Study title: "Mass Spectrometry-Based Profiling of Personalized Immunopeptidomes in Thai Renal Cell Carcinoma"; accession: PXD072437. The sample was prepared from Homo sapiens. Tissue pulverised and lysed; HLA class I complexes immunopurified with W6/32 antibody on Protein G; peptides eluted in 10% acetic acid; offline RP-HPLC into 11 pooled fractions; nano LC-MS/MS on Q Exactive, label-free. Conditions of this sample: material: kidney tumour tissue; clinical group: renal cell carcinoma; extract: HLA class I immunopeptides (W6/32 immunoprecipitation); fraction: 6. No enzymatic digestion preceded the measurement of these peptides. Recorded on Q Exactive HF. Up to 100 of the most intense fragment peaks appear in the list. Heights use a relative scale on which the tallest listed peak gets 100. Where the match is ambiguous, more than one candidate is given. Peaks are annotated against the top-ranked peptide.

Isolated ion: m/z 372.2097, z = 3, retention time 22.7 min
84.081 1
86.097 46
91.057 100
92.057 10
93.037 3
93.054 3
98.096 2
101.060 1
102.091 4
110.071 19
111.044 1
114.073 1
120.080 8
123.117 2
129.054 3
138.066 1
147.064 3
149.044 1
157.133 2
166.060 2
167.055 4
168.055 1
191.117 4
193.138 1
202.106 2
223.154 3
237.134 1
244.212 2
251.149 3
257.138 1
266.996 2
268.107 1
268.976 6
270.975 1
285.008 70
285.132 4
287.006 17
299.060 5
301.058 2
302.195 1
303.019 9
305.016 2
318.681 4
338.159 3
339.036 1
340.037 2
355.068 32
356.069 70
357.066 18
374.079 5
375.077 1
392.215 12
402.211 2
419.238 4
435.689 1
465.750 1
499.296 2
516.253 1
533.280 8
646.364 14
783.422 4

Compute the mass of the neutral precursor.
Subtract 1.00728 from the m/z and multiply the result by 3: 1113.607 Da.

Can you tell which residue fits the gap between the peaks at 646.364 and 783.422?
The peaks are 137.058 apart, matching histidine (H) with residue mass 137.059.

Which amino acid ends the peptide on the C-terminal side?
Phenylalanine (F).

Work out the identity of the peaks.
[(419.238, "y3 +PRF"), (533.280, "y4 +N"), (646.364, "y5 +L"), (783.422, "y6 +H"), (392.215, "y6²⁺"), (465.750, "y7²⁺ +F"), (402.211, "y3-NH3"), (516.253, "y4-NH3"), (157.133, "a2"), (86.097, "imm L/I"), (110.071, "imm H"), (120.080, "imm F")]

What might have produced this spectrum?
IAFHLNPRF
P(correct): 0.99

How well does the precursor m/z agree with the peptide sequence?
The calculated m/z comes out at 372.2101, for an error of -1.0 ppm.